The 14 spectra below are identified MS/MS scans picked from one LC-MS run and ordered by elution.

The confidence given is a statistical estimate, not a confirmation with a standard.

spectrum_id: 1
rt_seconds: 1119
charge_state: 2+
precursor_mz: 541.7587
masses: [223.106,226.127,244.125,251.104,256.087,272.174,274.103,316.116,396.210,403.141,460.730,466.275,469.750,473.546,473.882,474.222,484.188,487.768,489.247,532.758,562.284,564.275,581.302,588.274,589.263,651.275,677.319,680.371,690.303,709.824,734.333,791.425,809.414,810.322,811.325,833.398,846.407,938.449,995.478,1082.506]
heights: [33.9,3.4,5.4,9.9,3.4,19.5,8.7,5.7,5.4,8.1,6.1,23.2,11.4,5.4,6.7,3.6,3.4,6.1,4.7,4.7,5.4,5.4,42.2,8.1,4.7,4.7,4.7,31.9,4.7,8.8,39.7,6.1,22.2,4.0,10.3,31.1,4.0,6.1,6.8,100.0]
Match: SGEEVDKYR
How sure: 0.99
Other candidates: none close
Molecular formula: C45H71N13O18
Calculated mass: 1081.5040 Da
Matched peaks: {"y3": 466.275, "y4": 581.302, "y5": 680.371, "y6": 809.414, "y7": 938.449, "y8": 995.478, "b3": 274.103, "b4": 403.141, "y4-NH3": 564.275, "y6-H2O++": 396.210, "y7-H2O++": 460.730, "parent-H2O++": 532.758, "parent": 1082.506, "GEE internal": 316.116}

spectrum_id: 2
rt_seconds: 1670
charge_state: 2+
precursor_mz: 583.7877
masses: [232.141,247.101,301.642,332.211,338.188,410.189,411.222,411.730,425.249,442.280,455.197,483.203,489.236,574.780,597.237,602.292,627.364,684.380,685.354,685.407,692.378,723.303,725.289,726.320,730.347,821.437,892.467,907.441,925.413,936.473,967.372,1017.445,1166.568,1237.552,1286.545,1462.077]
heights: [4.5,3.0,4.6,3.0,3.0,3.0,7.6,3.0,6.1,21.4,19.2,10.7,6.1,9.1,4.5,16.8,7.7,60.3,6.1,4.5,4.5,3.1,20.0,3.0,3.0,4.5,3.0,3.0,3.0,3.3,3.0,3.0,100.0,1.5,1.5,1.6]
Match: [Gln->pyro-Glu]-QYAHGGQPIGR
How sure: 0.99
Other candidates: none close
Molecular formula: C51H75N17O15
Calculated mass: 1165.5629 Da
Matched peaks: {"y2": 232.141, "y4": 442.280, "y6": 627.364, "y7": 684.380, "y8": 821.437, "y8++": 411.222, "y9": 892.467, "b4": 483.203, "b6": 597.237, "b7": 725.289, "y4-NH3": 425.249, "parent-H2O++": 574.780, "parent": 1166.568}

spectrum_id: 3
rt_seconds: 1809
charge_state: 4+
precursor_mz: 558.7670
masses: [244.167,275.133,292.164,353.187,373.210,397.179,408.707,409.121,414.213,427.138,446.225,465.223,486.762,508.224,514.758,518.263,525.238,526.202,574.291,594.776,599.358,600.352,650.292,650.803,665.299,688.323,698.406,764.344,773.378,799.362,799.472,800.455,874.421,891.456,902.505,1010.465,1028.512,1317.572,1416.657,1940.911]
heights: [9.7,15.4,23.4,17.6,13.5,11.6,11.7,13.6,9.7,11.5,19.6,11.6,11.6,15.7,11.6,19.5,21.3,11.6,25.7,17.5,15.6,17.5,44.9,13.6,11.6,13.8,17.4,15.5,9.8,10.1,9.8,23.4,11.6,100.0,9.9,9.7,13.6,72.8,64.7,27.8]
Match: YKPANNQVEC[Carbamidomethyl]HPYLNQEK
How sure: 0.90
Other candidates: none close
Molecular formula: C97H146N28O31S
Calculated mass: 2231.0430 Da
Matched peaks: {"y4": 518.263, "y7": 891.456, "y7++": 446.225, "y8": 1028.512, "y8++": 514.758, "y9++": 594.776, "y10": 1317.572, "y11": 1416.657, "y16": 1940.911, "b2": 292.164, "b5": 574.291, "b7++": 408.707, "y7-NH3": 874.421, "y10-H2O++": 650.292, "y12-NH3++": 764.344, "b7-NH3": 799.362, "PANN internal": 397.179, "EC[Carbamidomethyl]H internal": 427.138, "PANNQ internal": 525.238, "VEC[Carbamidomethyl]H internal": 526.202}

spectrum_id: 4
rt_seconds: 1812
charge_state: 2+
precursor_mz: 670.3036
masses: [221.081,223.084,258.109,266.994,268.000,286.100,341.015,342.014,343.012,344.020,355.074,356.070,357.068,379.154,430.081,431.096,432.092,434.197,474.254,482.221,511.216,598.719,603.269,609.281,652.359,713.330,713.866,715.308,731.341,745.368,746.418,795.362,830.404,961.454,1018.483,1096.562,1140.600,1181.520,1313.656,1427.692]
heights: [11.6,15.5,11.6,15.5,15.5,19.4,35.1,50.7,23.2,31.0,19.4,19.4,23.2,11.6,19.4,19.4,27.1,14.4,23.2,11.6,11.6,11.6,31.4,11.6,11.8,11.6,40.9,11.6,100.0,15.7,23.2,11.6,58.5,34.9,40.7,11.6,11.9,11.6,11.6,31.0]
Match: TGYGMVQENGQR
How sure: 0.90
Other candidates: none close
Molecular formula: C54H86N18O20S
Calculated mass: 1338.5986 Da
Matched peaks: {"y6": 731.341, "y7": 830.404, "y8": 961.454, "y9": 1018.483, "y10": 1181.520, "b4": 379.154, "b6": 609.281, "y6-H2O": 713.330}

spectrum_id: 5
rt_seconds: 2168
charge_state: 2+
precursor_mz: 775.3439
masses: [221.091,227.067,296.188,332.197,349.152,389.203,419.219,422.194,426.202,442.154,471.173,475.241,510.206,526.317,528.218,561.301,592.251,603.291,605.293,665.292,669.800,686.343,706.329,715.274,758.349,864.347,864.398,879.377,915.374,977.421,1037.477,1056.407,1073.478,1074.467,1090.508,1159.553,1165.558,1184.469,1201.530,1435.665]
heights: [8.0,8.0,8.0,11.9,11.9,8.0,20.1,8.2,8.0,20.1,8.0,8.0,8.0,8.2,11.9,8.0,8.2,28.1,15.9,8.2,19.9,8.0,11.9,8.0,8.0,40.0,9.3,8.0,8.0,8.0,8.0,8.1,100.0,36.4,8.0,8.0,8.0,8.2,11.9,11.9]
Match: GYQQPEEDQWNR
How sure: 0.90
Other candidates: none close
Molecular formula: C66H92N20O24
Calculated mass: 1548.6593 Da
Matched peaks: {"y3": 475.241, "y4": 603.291, "y8": 1073.478, "y9": 1201.530, "y10++": 665.292, "b2": 221.091, "b3": 349.152, "y9-H2O++": 592.251, "PEED internal": 471.173}

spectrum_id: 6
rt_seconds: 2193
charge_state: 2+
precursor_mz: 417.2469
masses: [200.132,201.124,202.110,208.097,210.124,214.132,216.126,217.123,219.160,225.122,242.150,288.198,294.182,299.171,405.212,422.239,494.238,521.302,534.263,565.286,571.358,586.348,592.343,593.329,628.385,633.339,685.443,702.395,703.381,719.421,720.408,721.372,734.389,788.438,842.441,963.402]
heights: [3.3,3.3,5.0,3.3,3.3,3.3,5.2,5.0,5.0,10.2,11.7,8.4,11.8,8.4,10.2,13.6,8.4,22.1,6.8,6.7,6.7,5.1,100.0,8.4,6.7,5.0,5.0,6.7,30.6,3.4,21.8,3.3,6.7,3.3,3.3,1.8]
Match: LQAVQFK
How sure: 0.99
Other candidates: none close
Molecular formula: C39H64N10O10
Calculated mass: 832.4807 Da
Matched peaks: {"y2": 294.182, "y3": 422.239, "y4": 521.302, "y5": 592.343, "y6": 720.408, "b2": 242.150, "y3-NH3": 405.212, "y6-NH3": 703.381, "b2-NH3": 225.122, "QAV internal": 299.171}

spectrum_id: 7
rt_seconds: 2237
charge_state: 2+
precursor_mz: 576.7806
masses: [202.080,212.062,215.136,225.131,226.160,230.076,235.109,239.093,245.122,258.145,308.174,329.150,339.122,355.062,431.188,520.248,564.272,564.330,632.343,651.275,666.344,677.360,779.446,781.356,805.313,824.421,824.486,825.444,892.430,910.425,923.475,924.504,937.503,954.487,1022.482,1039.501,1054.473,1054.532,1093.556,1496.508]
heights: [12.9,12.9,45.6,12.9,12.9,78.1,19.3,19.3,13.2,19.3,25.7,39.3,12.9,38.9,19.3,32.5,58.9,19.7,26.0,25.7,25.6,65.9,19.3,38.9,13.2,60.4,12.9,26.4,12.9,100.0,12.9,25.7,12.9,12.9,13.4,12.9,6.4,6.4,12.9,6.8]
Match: DNVFIASSGSR
How sure: 0.90
Other candidates: none close
Molecular formula: C48H77N15O18
Calculated mass: 1151.5571 Da
Matched peaks: {"y6": 564.272, "y7": 677.360, "y8": 824.421, "b2": 230.076, "b3": 329.150, "y2-NH3": 245.122, "a2": 202.080}

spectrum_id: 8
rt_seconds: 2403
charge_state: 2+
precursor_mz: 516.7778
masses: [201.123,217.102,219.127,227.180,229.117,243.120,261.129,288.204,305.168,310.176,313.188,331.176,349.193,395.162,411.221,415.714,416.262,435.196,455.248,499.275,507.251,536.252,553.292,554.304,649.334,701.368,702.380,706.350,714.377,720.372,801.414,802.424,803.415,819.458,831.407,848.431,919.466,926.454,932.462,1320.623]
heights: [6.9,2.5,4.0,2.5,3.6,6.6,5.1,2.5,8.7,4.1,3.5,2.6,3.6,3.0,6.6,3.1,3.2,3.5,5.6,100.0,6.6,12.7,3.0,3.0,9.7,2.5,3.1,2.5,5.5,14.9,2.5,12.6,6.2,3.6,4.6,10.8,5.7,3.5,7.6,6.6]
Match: LAQALTEMR
How sure: 0.99
Other candidates: none close
Molecular formula: C43H77N13O14S
Calculated mass: 1031.5434 Da
Matched peaks: {"y3": 435.196, "y4": 536.252, "y5": 649.334, "y6": 720.372, "y7": 848.431, "y8": 919.466, "b3": 313.188, "y7-NH3": 831.407, "y7-H2O++": 415.714}

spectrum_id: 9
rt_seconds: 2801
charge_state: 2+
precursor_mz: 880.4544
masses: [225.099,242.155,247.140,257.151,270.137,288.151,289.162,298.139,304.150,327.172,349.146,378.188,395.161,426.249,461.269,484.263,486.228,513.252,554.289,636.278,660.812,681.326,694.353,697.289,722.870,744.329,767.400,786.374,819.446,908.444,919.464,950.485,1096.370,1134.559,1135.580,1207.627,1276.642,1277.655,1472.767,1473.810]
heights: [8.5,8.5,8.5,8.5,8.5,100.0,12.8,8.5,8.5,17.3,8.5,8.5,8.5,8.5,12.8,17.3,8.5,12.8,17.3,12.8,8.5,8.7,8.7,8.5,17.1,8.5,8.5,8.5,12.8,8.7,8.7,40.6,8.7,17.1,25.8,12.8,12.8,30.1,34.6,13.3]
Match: GAKPEAPPAMPQTPVPTA
How sure: 0.90
Other candidates: none close
Molecular formula: C78H126N20O24S
Calculated mass: 1758.8975 Da
Matched peaks: {"y3": 288.151, "y13": 1277.655, "b6": 554.289, "b9": 819.446, "b10": 950.485, "b13": 1276.642, "b15": 1472.767, "PEA internal": 298.139}

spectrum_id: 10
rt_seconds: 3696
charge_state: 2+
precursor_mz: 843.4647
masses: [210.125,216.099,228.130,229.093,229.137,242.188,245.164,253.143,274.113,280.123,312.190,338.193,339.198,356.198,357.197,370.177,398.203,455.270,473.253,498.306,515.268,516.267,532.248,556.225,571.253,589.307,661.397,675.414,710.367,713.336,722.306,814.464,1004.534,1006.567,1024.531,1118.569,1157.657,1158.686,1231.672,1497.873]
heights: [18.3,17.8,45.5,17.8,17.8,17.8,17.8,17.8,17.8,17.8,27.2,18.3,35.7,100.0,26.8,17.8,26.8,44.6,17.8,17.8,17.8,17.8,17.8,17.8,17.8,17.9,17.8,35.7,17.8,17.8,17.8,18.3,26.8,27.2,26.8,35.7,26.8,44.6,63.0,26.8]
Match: NLQVINPTMTTLNVK
How sure: 0.90
Other candidates: none close
Molecular formula: C73H128N20O23S
Calculated mass: 1684.9182 Da
Matched peaks: {"y6": 675.414, "y9": 1004.534, "y10": 1118.569, "y11": 1231.672, "b2": 228.130, "b3": 356.198, "b4": 455.270, "b2-H2O": 210.125}

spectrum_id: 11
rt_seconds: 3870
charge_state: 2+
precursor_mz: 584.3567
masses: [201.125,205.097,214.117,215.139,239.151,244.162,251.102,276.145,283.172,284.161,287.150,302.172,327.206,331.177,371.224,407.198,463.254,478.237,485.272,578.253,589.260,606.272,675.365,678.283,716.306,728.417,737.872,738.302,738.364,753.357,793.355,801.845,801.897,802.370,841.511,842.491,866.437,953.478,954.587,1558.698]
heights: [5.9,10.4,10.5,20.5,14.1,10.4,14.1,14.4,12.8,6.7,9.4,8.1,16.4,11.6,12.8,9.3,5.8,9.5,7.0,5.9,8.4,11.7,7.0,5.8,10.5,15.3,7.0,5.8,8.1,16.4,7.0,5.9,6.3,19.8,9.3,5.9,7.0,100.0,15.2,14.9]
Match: NVLLSIGNLPK
How sure: 0.90
Other candidates: none close
Molecular formula: C53H94N14O15
Calculated mass: 1166.7023 Da
Matched peaks: {"y2": 244.162, "y7": 728.417, "y8": 841.511, "y9": 954.587, "b2": 214.117, "b3": 327.206}

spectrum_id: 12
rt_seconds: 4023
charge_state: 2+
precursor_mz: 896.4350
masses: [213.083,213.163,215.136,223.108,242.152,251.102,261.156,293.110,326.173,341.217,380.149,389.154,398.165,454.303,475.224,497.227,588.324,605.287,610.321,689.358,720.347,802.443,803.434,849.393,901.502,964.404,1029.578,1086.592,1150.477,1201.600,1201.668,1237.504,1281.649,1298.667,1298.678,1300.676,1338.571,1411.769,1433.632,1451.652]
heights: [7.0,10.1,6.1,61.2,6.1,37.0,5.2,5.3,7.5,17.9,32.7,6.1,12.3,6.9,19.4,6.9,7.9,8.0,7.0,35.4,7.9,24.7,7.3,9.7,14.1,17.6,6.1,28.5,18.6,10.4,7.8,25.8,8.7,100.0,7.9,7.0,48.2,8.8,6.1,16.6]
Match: VLQLTSWDEDSWANK
How sure: 0.99
Other candidates: none close
Molecular formula: C80H118N20O27
Calculated mass: 1790.8475 Da
Matched peaks: {"y2": 261.156, "y8": 964.404, "y9": 1150.477, "y10": 1237.504, "y11": 1338.571, "y12": 1451.652, "b2": 213.163, "b3": 341.217, "b4": 454.303, "y12-H2O": 1433.632}

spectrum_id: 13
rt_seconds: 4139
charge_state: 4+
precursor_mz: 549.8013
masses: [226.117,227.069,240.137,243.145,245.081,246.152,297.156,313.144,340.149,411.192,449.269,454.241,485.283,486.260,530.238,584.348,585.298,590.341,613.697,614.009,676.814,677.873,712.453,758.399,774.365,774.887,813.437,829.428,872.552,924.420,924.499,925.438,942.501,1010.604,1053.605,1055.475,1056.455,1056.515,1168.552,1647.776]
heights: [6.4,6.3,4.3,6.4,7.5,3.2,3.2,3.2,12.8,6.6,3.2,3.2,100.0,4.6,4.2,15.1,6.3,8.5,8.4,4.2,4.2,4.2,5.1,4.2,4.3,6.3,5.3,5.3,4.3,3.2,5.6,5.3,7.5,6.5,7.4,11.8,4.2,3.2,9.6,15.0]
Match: EDLAEIRDMLLANKVPAAAR
How sure: 0.90
Other candidates: none close
Molecular formula: C94H162N28O30S
Calculated mass: 2195.1732 Da
Matched peaks: {"y2": 246.152, "y5": 485.283, "y5++": 243.145, "y6": 584.348, "y7": 712.453, "y9++": 449.269, "y10": 1010.604, "b2": 245.081, "b2-H2O": 227.069, "b3-H2O": 340.149, "b4-H2O": 411.192, "b8-NH3": 925.438, "b9-H2O": 1055.475, "b9-NH3": 1056.455, "b10-H2O": 1168.552}

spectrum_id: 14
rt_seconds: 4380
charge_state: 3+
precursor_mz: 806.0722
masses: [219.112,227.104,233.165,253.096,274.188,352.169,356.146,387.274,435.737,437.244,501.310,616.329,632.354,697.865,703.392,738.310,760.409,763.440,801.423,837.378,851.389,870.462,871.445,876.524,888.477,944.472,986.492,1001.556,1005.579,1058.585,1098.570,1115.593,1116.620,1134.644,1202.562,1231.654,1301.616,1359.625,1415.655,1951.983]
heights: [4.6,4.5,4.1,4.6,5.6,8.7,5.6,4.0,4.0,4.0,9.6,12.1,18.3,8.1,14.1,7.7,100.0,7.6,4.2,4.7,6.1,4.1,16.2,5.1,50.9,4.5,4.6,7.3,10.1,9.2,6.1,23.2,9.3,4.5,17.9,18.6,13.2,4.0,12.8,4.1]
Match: GFFIGLGHDEEVGGLQGAMNIVR
How sure: 0.99
Other candidates: none close
Molecular formula: C107H166N30O32S
Calculated mass: 2415.2005 Da
Matched peaks: {"y2": 274.188, "y3": 387.274, "y4": 501.310, "y5": 632.354, "y6": 703.392, "y7": 760.409, "y8": 888.477, "y9": 1001.556, "y10": 1058.585, "y11": 1115.593, "y19": 1951.983, "b3": 352.169, "b9": 944.472, "b11": 1202.562, "b12": 1301.616, "b14": 1415.655, "y8-NH3": 871.445, "y11-NH3": 1098.570, "HD internal": 253.096}

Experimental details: This one is from Oncorhynchus mykiss. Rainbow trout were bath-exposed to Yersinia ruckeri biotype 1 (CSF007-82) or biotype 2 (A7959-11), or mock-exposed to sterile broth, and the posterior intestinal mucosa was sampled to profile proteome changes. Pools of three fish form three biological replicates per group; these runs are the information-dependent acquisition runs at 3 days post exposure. Posterior intestinal mucosa scraped, pooled from 3 fish, lysed in urea/thiourea/CHAPS buffer, FASP digestion with trypsin/Lys-C, iRT peptides spiked; microflow C18 LC on TripleTOF 5600+, information-dependent acquisition (Top-40) for library, SWATH for quantification. Sample details: material: posterior intestinal mucosa; treatment: mock exposure (sterile tryptic soya broth); time: 3 days post exposure; extract: FASP tryptic digest. Proteolysis was carried out with trypsin. The data come from TripleTOF 5600.